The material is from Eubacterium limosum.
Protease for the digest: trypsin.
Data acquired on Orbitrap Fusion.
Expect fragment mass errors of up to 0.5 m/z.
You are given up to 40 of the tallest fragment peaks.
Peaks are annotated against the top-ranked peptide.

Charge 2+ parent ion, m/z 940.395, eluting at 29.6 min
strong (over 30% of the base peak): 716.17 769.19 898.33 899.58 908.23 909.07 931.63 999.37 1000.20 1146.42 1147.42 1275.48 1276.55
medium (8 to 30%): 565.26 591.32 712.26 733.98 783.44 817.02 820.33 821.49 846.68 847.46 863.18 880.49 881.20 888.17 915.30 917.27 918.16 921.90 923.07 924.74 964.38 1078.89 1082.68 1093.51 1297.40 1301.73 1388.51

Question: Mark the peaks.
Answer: y4 565.26 | y5 712.26 | b7-H2O 716.17 | y6 769.19 | y7 898.33 | p-H2O²⁺ 931.63 | b9-H2O 964.38 | y8 999.37 | y8 isotope 1000.20 | y9 1146.42 | y9 isotope 1147.42 | y10 1275.48 | y10 isotope 1276.55 | b12-H2O 1297.40 | y11 1388.51

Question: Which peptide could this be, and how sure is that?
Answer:
1) GM[+15.9949]GTELEFTEGM[+15.9949]QFDR 99%

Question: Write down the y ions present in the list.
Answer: y4, y5, y6, y7, y8, y9, y10 and y11.

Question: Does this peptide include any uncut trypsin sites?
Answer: Missed sites: 0.